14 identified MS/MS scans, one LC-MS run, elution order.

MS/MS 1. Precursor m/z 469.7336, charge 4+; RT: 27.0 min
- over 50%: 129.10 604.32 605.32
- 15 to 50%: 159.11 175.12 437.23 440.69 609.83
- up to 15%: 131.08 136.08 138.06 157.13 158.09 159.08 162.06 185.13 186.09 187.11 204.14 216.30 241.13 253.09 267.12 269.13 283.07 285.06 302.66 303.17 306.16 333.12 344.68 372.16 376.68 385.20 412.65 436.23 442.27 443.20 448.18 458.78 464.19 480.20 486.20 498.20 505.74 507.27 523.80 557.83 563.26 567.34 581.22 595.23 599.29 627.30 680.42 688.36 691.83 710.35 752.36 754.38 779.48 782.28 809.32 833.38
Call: HDIKEKDDRWFSSGR
Est. probability: 90%
Modified residues: none
Precursor mass error: +1.6 ppm
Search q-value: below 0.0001
Protein match: Ribosomal protein S6 (Esi_0037_0008, D8LLJ6)
Fragment assignments: {"y1-NH3": 158.09, "y1": 175.12, "b2": 253.09, "y8++": 505.74, "y9++": 563.26, "y10++": 627.30, "y11++": 691.83}
Apparently also in the isolation window: NAM[+15.9949]PAFGGR (2+), giving b2 186.09, b3 333.12, y4 436.23, y5 507.27, y6 604.32

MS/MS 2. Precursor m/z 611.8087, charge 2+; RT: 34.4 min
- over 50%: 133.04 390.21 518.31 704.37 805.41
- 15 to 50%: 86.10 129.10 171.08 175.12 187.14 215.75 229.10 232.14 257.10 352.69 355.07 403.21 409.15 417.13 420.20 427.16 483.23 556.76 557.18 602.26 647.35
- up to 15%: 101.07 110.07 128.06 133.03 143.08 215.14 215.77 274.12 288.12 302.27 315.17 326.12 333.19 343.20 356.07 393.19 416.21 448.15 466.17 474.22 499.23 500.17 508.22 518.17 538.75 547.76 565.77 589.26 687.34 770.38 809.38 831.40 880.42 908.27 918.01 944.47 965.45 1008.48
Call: TIQASTIDAM[+15.9949]R
Est. probability: 90%
Modified residues: oxidation on M10
Precursor mass error: +0.4 ppm
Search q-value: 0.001
Protein match: Aryl sulfotransferase (Esi_0442_0008, D7G187)
Fragment assignments: {"immonium L/I": 86.10, "immonium Q": 101.07, "y1": 175.12, "a2": 187.14, "b2": 215.14, "b3": 343.20, "y3": 393.19, "y4": 508.22, "y7": 809.38, "y8": 880.42, "y9-CH4SO": 944.47, "y9": 1008.48}

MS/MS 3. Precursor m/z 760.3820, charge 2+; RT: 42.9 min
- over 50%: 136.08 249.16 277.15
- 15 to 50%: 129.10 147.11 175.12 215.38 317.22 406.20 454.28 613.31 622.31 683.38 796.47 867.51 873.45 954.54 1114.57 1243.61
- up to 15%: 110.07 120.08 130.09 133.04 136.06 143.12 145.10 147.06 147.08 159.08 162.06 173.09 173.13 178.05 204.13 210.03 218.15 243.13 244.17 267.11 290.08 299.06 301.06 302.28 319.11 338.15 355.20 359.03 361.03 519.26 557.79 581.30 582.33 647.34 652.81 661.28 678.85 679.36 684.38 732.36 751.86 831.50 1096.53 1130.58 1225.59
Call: YLEC[+57.0215]SALTQHGLK
Est. probability: 99%
Modified residues: carbamidomethylation on C4
Precursor mass error: -0.4 ppm
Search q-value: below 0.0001
Protein match: RAC, RHO family GTPase (RAC, D8LIW3)
Fragment assignments: {"immonium H": 110.07, "y1-H2O": 129.10, "y1-NH3": 130.09, "immonium C(cam)": 133.04, "immonium Y": 136.08, "y1": 147.11, "int. SA": 159.08, "int. LE": 243.13, "a2": 249.16, "b2": 277.15, "int. EC[+57.0215]": 290.08, "y3": 317.22, "int. C[+57.0215]SA": 319.11, "b3": 406.20, "y4": 454.28, "y10++": 557.79, "y5": 582.33, "y11-H2O++": 613.31, "y11++": 622.31, "y12++": 678.85, "y6": 683.38, "p-NH3++": 751.86, "y7": 796.47, "y8": 867.51, "y9": 954.54, "y10": 1114.57, "y11": 1243.61}

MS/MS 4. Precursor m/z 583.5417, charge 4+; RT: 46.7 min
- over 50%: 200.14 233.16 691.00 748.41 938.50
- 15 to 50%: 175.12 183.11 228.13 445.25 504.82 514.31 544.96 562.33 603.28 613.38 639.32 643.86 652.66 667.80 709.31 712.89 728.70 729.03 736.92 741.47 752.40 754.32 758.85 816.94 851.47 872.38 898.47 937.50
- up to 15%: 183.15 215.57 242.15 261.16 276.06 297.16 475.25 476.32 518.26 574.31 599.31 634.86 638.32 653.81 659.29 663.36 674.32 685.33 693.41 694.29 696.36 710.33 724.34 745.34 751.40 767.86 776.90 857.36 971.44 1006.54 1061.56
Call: FLDC[+57.0215]YHAVYRPVVEHAAQR
Est. probability: 99%
Modified residues: carbamidomethylation on C4
Precursor mass error: -0.1 ppm
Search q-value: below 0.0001
Protein match: Uncharacterized protein (Esi_0198_0026, D8LHQ3)
Fragment assignments: {"y1": 175.12, "a2": 233.16, "b2": 261.16, "y4": 445.25, "y14+++": 544.96, "y15+++": 599.31, "y16+++": 652.66, "y11++": 663.36, "y17+++": 691.00, "y12++": 712.89, "y18+++": 728.70, "y18+++ isotope": 729.03, "y13++": 748.41, "y14++": 816.94, "y15++": 898.47, "y9": 1006.54}
Apparently also in the isolation window: NISVLYAQEK (2+), giving b2 228.13, y4 475.25, y5 638.32, y6 751.40, y8 937.50

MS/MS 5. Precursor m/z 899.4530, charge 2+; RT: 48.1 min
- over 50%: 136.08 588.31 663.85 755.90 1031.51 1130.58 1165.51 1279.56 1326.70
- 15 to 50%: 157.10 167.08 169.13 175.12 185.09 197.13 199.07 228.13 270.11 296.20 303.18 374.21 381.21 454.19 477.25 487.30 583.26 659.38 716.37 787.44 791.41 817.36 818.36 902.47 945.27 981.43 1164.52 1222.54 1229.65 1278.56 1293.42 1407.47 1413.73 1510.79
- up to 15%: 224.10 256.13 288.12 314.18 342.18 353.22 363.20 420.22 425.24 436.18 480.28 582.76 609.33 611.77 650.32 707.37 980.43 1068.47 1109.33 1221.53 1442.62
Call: ESAPSPVVEDQATIAQR
Est. probability: 99%
Modified residues: none
Precursor mass error: +0.6 ppm
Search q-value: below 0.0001
Protein match: Uncharacterized protein (Esi_0465_0003, D7G251)
Fragment assignments: {"int. PS-CO": 157.10, "int. PS-H2O": 167.08, "int. PV-CO": 169.13, "y1": 175.12, "int. PS": 185.09, "int. PV": 197.13, "b2-H2O": 199.07, "int. SAP": 256.13, "b3-H2O": 270.11, "b3": 288.12, "int. PVV": 296.20, "y2": 303.18, "y3": 374.21, "int. PSPV": 381.21, "int. PVVE": 425.24, "b5-H2O": 454.19, "int. PSPVV": 480.28, "y4": 487.30, "b7-H2O": 650.32, "y6": 659.38, "y12++": 663.85, "y13++": 707.37, "y14++": 755.90, "y7": 787.44, "y15++": 791.41, "y8": 902.47, "y9": 1031.51, "y10": 1130.58, "y11": 1229.65, "y12": 1326.70, "y13": 1413.73, "y14": 1510.79}

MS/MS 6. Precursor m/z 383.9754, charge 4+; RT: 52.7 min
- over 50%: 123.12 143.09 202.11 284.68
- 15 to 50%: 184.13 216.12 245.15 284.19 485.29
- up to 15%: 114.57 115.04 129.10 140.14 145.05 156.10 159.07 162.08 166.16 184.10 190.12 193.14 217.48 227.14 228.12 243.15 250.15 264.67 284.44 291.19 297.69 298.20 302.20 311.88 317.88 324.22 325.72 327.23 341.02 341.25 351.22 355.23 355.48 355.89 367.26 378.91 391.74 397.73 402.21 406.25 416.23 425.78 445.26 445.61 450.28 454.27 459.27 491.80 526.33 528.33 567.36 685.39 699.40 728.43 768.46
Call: QLVGEVISRFEKK
Est. probability: 90%
Modified residues: none
Precursor mass error: +0.2 ppm
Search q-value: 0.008
Protein match: nucleoside-diphosphate kinase (Esi_0101_0041, D7FGR6)
Fragment assignments: {"y1-H2O": 129.10, "y6++": 397.73, "y7++": 454.27, "b9++": 491.80, "b12-NH3++": 685.39}

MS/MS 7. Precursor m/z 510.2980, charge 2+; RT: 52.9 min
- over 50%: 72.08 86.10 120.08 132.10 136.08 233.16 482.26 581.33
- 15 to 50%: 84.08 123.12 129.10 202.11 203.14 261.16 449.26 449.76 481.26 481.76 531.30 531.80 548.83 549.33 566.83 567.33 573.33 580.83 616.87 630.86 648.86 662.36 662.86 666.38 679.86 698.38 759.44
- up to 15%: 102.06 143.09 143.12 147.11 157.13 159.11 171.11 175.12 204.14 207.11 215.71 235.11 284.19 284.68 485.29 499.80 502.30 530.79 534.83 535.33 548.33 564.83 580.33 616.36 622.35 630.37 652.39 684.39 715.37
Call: FLSVAGQLGK
Est. probability: 99%
Modified residues: none
Precursor mass error: +0.3 ppm
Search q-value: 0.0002
Protein match: Uncharacterized protein (Esi_0095_0057, D8LU58)
Fragment assignments: {"immonium V": 72.08, "immonium K-NH3": 84.08, "immonium L/I": 86.10, "immonium F": 120.08, "y1-H2O": 129.10, "y1": 147.11, "y2": 204.14, "a2": 233.16, "b2": 261.16, "y5": 502.30, "y6": 573.33, "y8": 759.44}

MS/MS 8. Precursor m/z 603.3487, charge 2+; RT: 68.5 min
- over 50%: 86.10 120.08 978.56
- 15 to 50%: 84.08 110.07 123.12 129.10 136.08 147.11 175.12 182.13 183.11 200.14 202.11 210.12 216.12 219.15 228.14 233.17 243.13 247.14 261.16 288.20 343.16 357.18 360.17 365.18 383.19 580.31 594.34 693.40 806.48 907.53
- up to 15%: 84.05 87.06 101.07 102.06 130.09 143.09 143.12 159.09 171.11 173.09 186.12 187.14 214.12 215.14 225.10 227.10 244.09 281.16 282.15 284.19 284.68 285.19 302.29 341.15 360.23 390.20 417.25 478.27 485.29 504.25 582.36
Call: QVATLLYELR
Est. probability: 99%
Modified residues: none
Precursor mass error: +1.1 ppm
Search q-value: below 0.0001
Protein match: acetyl-CoA C-acyltransferase (ACAA, D7FX87)
Fragment assignments: {"immonium E-H2O": 84.05, "immonium L/I": 86.10, "a1": 101.07, "immonium E": 102.06, "immonium Y": 136.08, "y1": 175.12, "a2": 200.14, "b2-H2O": 210.12, "b2": 228.14, "b3-H2O": 281.16, "b3-NH3": 282.15, "y2": 288.20, "b4-NH3": 383.19, "y3": 417.25, "y4": 580.31, "p-H2O++": 594.34, "y5": 693.40, "y6": 806.48, "y7": 907.53, "y8": 978.56}

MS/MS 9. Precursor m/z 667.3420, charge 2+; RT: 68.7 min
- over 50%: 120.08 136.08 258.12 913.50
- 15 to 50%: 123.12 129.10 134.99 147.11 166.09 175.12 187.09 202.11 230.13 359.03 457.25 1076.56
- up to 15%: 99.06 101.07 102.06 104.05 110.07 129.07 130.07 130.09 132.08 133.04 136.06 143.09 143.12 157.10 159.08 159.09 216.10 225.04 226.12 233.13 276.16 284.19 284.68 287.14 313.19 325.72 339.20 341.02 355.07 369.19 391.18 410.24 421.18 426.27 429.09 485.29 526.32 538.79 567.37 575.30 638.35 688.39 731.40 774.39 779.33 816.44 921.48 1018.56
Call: AWYPQLALDEK
Est. probability: 99%
Modified residues: none
Precursor mass error: -1.5 ppm
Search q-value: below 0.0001
Protein match: guanylate kinase (Esi_0182_0008, D8LGX2)
Fragment assignments: {"immonium Q": 101.07, "immonium E": 102.06, "y1-H2O": 129.10, "y1-NH3": 130.09, "immonium Y": 136.08, "y1": 147.11, "immonium W": 159.09, "int. PQ": 226.12, "a2": 230.13, "b2": 258.12, "y2": 276.16, "int. QLA": 313.19, "int. PQL": 339.20, "y3": 391.18, "int. PQLA": 410.24, "int. QLAL": 426.27, "y8++": 457.25, "y9++": 538.79, "y5": 575.30, "int. PQLALD": 638.35, "y6": 688.39, "y7": 816.44, "y8": 913.50, "y9": 1076.56}

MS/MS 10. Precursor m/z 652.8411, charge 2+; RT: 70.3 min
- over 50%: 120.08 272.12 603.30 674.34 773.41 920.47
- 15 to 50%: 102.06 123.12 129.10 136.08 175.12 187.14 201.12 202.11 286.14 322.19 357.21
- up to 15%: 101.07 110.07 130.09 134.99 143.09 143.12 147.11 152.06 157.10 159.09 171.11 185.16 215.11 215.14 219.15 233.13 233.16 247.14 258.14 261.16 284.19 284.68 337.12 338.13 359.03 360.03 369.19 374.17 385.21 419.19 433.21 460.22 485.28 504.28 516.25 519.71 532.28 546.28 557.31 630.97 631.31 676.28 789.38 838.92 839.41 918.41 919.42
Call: VGDIFVAGGAWGR
Est. probability: 99%
Modified residues: none
Precursor mass error: +0.3 ppm
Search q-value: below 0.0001
Protein match: Translation initiation factor IF-2, chloroplastic (PTIF2, D7FJE9)
Fragment assignments: {"immonium F": 120.08, "a2": 129.10, "int. VA-CO": 143.12, "b2": 157.10, "immonium W": 159.09, "int. VA": 171.11, "y1": 175.12, "int. FV-CO": 219.15, "int. IF-CO": 233.16, "int. FV": 247.14, "int. IF": 261.16, "b3": 272.12, "int. GDI": 286.14, "a4": 357.21, "b4": 385.21, "int. GDIF": 433.21, "a5": 504.28, "b5": 532.28, "y5": 546.28, "y6": 603.30, "y7": 674.34, "y8": 773.41, "y9": 920.47}

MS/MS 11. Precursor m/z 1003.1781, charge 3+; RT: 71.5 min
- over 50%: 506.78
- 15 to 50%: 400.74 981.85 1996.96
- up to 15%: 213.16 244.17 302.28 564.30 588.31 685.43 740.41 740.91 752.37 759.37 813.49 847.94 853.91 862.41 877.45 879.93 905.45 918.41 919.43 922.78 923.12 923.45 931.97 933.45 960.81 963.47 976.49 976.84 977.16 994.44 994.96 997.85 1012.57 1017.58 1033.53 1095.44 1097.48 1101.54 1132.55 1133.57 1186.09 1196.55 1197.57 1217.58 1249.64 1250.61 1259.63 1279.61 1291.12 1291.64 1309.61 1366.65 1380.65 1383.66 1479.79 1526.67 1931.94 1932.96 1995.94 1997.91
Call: KLNAFGLKFDDLM[+15.9949]IEEDPDVAEAVRR
Est. probability: 90%
Modified residues: oxidation on M13
Precursor mass error: +0.1 ppm
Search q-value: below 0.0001
Protein match: Ubiquinol cytochrome c reductase subunit QCR7 (QCR, D8LK78)
Fragment assignments: {"y7++": 400.74, "y9++": 506.78, "y10++": 564.30, "y15-CH4SO++": 847.94, "y15++": 879.93, "y24+++": 922.78, "b16-H2O++": 931.97, "p-CH4SO+++": 981.85, "y17++": 994.96, "y9": 1012.57, "y19++": 1132.55, "y21++": 1217.58, "b11": 1249.64, "y22++": 1291.12, "y24++": 1383.66, "b17": 1995.94}

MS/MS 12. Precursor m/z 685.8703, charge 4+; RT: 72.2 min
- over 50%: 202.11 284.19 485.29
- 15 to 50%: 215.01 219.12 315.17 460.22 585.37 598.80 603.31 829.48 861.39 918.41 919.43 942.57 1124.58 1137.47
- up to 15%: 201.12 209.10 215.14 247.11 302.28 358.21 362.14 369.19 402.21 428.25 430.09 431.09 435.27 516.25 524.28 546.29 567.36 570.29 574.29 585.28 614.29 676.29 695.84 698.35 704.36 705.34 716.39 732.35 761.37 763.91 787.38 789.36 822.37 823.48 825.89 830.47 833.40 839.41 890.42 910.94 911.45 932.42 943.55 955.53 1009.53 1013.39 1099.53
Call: HALLFKPLAVEIGAEVHQWDQPGGK
Est. probability: 90%
Modified residues: none
Precursor mass error: +0.9 ppm
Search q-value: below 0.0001
Protein match: Uncharacterized protein (Esi_0173_0067, D7FN35)
Fragment assignments: {"b2": 209.10, "y4": 358.21, "b4": 435.27, "y13-H2O++": 695.84, "y14++": 761.37, "y7": 787.38, "y15++": 825.89, "y17++": 910.94}

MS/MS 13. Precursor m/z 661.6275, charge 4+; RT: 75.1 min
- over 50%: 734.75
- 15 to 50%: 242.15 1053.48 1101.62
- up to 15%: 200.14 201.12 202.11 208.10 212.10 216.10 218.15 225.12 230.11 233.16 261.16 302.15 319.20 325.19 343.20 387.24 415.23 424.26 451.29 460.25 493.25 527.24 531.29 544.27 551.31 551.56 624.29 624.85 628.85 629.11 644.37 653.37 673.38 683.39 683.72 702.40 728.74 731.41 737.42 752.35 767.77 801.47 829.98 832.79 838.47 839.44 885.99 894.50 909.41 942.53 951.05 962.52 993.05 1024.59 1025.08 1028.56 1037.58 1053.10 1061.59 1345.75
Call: LQTVPGFIEGKKWEEIRSLLTAK
Est. probability: 99%
Modified residues: none
Precursor mass error: +0.5 ppm
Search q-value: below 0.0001
Protein match: Extrinsic protein in photosystem II (Esi_0099_0089, D8LUC2)
Fragment assignments: {"y2-H2O": 200.14, "y2-NH3": 201.12, "int. QT-H2O": 212.10, "y2": 218.15, "b2-NH3": 225.12, "int. QT": 230.11, "int. FI-CO": 233.16, "b2": 242.15, "int. FI": 261.16, "int. PGF": 302.15, "y3": 319.20, "b3-H2O": 325.19, "b3": 343.20, "int. PGFI": 415.23, "b4-H2O": 424.26, "y8++": 451.29, "int. PGFIE": 544.27, "y11++": 673.38, "y17+++": 683.39, "y17+++ isotope": 683.72, "y18+++": 702.40, "y19+++": 734.75, "y12++": 737.42, "y20+++": 767.77, "y13++": 801.47, "y14++": 829.98, "y15-NH3++": 885.99, "y15++": 894.50, "y16-NH3++": 942.53, "y16++": 951.05, "y17++": 1024.59, "y18++": 1053.10, "y19++": 1101.62, "y11": 1345.75}

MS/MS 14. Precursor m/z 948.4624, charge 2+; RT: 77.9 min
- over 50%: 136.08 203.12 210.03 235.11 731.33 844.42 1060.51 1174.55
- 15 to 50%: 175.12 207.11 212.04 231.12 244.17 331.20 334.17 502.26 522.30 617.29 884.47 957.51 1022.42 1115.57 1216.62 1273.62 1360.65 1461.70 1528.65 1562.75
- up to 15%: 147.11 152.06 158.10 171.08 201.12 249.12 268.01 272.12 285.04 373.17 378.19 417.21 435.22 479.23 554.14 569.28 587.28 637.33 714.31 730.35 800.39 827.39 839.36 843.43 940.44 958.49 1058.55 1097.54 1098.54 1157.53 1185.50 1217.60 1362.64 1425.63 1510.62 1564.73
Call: SFVTTSVNPYYDSFIR
Est. probability: 99%
Modified residues: none
Precursor mass error: +0.1 ppm
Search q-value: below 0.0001
Protein match: leucine--tRNA ligase (LEURS, D7FTL8)
Fragment assignments: {"immonium Y": 136.08, "y1": 175.12, "a2": 207.11, "b2": 235.11, "b3": 334.17, "b4-H2O": 417.21, "b4": 435.22, "y4": 522.30, "y5": 637.33, "y6": 800.39, "y8": 1060.51, "y9-NH3": 1157.53, "y9": 1174.55, "y10": 1273.62, "y11": 1360.65, "y12": 1461.70, "y13": 1562.75}

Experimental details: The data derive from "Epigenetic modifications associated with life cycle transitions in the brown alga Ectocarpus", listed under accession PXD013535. The sample was prepared from Ectocarpus siliculosus. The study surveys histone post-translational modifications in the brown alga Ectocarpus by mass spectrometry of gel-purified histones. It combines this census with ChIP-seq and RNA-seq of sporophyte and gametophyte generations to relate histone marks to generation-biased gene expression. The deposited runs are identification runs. Recorded for this sample: strain: Ec32; material: histones from isolated nuclei; extract: acid-extracted histones, SDS-PAGE gel band, protease digest. The protein sample was treated with trypsin for digestion. Peptides were fragmented with HCD and the spectra were recorded on Q Exactive HF-X.